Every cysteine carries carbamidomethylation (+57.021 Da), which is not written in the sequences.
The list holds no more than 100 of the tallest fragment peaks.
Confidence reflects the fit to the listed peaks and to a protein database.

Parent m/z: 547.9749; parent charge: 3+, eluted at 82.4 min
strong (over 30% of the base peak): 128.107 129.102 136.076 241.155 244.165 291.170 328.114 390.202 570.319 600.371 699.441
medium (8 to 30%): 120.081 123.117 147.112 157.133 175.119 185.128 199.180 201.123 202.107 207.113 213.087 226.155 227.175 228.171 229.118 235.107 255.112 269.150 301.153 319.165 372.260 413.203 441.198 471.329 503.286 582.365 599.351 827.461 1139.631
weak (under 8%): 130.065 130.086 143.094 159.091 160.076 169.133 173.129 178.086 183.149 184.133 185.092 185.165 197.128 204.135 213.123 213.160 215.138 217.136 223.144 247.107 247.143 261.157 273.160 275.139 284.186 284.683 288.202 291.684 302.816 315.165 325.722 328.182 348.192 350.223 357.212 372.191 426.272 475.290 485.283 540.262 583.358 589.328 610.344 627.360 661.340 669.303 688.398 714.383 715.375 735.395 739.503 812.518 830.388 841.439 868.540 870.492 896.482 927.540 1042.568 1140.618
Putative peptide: (+42.01)-IYALPDDLVEVKPK (85%)
Mods: acetylation on the N-terminus
Monoisotopic mass: 1640.9025 Da
Precursor error: +0.2 ppm
Bonds covered: 12 of 13
Protein's organism: Mus musculus
Neutral mass: 1640.903 Da
Identified fragments:
* 128.107 = a1
* 129.102 = y1-H2O
* 130.086 = y1-NH3
* 136.076 = imm(Y)
* 147.112 = y1
* 157.133 = int. AL-CO
* 185.092 = int. PD-CO
* 185.128 = int. AL
* 185.165 = int. LV-CO
* 201.123 = int. DL-CO
* 207.113 = int. YA-CO
* 213.087 = int. PD
* 213.160 = int. LV
* 226.155 = y2-H2O
* 228.171 = int. VK
* 229.118 = int. DL
* 235.107 = int. YA
* 244.165 = y2
* 291.170 = a2
* 291.684 = y5-H2O^2
* 301.153 = b2-H2O
* 319.165 = b2
* 328.114 = int. PDD
* 348.192 = int. YAL
* 350.223 = y6^2
* 357.212 = int. EVK
* 372.191 = b3-H2O
* 372.260 = y3
* 390.202 = b3
* 441.198 = int. LPDD
* 471.329 = y4
* 475.290 = a4
* 503.286 = b4
* 540.262 = int. PDDLV
* 570.319 = y10^2
* 582.365 = y5-H2O
* 600.371 = y5
* 699.441 = y6
* 735.395 = y13-NH3^2
* 812.518 = y7
* 830.388 = b7
* 927.540 = y8
* 1042.568 = y9
* 1139.631 = y10

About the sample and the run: Organism of origin: Mus musculus. The digest was prepared with trypsin. Fragmented by HCD.